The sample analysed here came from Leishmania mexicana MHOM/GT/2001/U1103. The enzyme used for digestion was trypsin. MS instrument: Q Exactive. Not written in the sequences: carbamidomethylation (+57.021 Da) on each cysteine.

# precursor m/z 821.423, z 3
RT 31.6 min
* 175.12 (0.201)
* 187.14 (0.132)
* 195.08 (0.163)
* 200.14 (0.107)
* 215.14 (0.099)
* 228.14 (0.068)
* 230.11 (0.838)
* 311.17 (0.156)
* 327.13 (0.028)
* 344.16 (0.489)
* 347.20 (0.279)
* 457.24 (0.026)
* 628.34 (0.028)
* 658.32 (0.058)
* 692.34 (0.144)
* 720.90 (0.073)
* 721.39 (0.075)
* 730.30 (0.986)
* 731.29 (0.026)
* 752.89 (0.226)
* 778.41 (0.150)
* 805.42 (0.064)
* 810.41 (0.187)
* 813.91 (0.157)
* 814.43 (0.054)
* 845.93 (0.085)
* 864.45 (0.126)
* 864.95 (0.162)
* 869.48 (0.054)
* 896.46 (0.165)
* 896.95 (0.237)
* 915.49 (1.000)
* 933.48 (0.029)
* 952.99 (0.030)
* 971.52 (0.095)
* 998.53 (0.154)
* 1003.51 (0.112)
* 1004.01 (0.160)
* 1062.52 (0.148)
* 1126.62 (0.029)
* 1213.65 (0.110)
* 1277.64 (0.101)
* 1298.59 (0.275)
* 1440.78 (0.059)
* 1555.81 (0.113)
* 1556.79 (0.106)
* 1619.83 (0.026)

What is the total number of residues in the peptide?
22 residues in total.

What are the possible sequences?
- TQNITITAN[Deamidated]GGLSKEQIEQM[Oxidation]IR (confidence 0.99)

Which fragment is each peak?
230.11 b2
344.16 b3
896.95 y16++ 13C
752.89 y13++
175.12 y1
810.41 y14++
896.46 y16++
1004.01 y18++ 13C
998.53 y8-CH4SO
778.41 y14-CH4SO++
1062.52 y8
692.34 y5
864.45 y16-CH4SO++
1555.81 y14-CH4SO
1003.51 y18++
1213.65 y10-CH4SO
1277.64 y10
971.52 y18-CH4SO++
845.93 y15++
721.39 y13-CH4SO++ 13C
720.90 y13-CH4SO++
228.14 internal GGL
805.42 y6
1440.78 y13-CH4SO
869.48 y7-CH4SO
952.99 y17++
933.48 y7
1126.62 y9-CH4SO
327.13 b3-NH3
628.34 y5-CH4SO
457.24 b4